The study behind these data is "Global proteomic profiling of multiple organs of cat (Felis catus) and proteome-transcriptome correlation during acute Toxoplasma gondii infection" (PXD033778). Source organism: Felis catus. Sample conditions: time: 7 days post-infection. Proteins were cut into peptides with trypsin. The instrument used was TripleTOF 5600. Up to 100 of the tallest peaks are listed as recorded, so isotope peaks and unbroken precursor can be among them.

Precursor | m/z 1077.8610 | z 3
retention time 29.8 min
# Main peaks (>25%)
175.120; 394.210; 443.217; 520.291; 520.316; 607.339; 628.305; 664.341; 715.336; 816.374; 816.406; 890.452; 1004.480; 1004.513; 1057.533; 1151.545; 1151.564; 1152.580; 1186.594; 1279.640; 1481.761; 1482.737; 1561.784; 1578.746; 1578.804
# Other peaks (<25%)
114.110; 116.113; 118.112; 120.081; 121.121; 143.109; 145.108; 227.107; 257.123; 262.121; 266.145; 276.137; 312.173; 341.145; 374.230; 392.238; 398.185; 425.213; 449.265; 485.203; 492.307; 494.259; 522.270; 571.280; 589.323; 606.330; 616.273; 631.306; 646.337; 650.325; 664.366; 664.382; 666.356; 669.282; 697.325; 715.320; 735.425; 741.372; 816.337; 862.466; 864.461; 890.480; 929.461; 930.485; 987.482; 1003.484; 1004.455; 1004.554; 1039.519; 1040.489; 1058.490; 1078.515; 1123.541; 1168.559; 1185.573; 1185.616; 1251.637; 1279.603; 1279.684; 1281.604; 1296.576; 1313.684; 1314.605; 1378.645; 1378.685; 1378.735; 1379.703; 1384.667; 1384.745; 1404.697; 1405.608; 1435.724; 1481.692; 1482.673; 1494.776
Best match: [iTRAQ8plex]-SGASGPENFQVGSMPPAQQQITSGQMHR - 99%
Chemical formula: C128[13C]7H215N42[15N]O45S2 | Bonds covered: 23 of 27 | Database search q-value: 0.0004 | Species: Felis catus | Residues whose order the peaks leave open: A3-S4, P6-E7, S13-M14, A17-Q18
Matched peaks:
| m/z | ion |
|---|---|
| 1578.804 | y14 |
| 890.452 | b7 |
| 1004.480 | b8 |
| 1151.564 | b9 |
| 1279.640 | b10 |
| 607.339 | b4 |
| 1057.533 | y9 |
| 715.336 | y6 |
| 816.374 | y7 |
| 1561.784 | y14-NH3 |
| 394.210 | int. PPAQ |
| 443.217 | y3 |
| 628.305 | y5 |
| 175.120 | y1 |
| 1384.667 | y12 |
| 1378.685 | b11 |
| 392.238 | b1 |
| 341.145 | int. PEN |
| 929.461 | y8 |
| 114.110 | reporter ion |
| 276.137 | int. FQ |
| 741.372 | y13²⁺ |
| 589.323 | b4-H2O |
| 646.337 | b5-H2O |
| 522.270 | int. PPAQQ |
| 449.265 | b2 |
| 650.325 | int. PPAQQQ |
| 1168.559 | y10-NH3 |
| 312.173 | y2 |
| 118.112 | reporter ion |
| 262.121 | int. NF |
| 664.366 | b5 |
| 116.113 | reporter ion |
| 492.307 | a3 |
| 666.356 | int. PAQQQI |
| 571.280 | y4 |
| 121.121 | reporter ion |
| 1185.573 | y10 |
| 697.325 | y6-H2O |
| 1040.489 | y9-NH3 |
| 1039.519 | y9-H2O |
| 257.123 | int. QQ |
| 425.213 | int. PAQQ |
| 616.273 | int. PENFQ |
| 987.482 | b8-NH3 |
| 1435.724 | b12 |